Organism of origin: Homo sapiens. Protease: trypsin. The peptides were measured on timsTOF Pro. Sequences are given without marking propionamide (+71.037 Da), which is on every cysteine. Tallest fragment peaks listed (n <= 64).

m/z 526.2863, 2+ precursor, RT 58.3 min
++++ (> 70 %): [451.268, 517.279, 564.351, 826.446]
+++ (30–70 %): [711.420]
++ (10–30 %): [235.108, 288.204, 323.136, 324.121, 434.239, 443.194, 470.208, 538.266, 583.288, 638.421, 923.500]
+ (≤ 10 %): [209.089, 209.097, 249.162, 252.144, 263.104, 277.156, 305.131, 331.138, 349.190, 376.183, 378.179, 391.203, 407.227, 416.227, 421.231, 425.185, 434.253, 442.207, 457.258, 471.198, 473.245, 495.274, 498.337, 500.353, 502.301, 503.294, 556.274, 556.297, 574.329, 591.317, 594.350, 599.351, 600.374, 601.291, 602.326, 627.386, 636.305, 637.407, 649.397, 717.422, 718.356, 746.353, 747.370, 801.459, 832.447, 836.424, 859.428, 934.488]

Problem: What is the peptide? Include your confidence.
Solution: QPDFIYLR (confidence 0.99)

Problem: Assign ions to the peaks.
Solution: 288.204 -> y2; 451.268 -> y3; 564.351 -> y4; 711.420 -> y5; 826.446 -> y6; 923.500 -> y7; 434.239 -> y3-NH3; 323.136 -> b3-H2O; 324.121 -> b3-NH3; 470.208 -> b4-H2O; 583.288 -> b5-H2O; 746.353 -> b6-H2O; 859.428 -> b7-H2O; 517.279 -> p-H2O++; 235.108 -> int(DF-CO); 249.162 -> int(IY-CO); 263.104 -> int(DF); 277.156 -> int(IY); 636.305 -> int(PDFIY)

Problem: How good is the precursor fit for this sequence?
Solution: The theoretical value, m/z 526.2822, yields a relative error of +7.8 ppm.

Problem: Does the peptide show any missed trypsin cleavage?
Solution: No site was missed.